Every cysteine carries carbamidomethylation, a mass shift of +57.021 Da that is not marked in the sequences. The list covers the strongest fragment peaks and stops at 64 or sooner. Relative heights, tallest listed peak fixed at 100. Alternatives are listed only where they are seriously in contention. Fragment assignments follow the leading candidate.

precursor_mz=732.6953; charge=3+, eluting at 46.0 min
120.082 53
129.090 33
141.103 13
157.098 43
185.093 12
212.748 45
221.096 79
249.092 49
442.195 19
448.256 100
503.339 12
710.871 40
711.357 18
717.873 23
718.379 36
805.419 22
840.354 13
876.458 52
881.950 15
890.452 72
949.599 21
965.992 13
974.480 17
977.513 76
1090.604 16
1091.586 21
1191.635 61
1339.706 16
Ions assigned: 448.256 [y4], 805.419 [y7], 876.458 [y8], 977.513 [y9], 1090.604 [y10], 1191.635 [y11], 890.452 [y16^2], 974.480 [y18^2], 249.092 [b2], 881.950 [y16-17^2], 965.992 [y18-17^2], 185.093 [b2-64], 840.354 [b8-18], 221.096 [a2], 711.357 [precursor-64^3], 442.195 [internal PTNE], 120.082 [imm F]
Possible identities: {"M[Oxidation]TPAPTNEFTITANDKPGFK": "very likely, 90%"}
Matched intensity: 69%; Bonds covered: 8 of 19; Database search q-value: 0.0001; Precursor neutral mass: 2195.064 Da; Stretches of unproven order: M1-T2, P3-A4, P5-F9, N14-K16, P17-K20

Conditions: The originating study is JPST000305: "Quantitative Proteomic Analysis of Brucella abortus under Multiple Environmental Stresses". Species of origin: Brucella abortus. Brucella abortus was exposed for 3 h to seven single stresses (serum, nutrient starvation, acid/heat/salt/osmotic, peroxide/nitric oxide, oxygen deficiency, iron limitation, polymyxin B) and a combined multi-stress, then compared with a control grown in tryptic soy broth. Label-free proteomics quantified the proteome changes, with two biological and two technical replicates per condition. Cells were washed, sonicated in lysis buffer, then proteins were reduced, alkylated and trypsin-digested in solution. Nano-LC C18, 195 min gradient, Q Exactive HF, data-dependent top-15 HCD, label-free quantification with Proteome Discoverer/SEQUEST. Experimental condition: strain: 104-M; material: cells. Proteolysis was carried out with trypsin.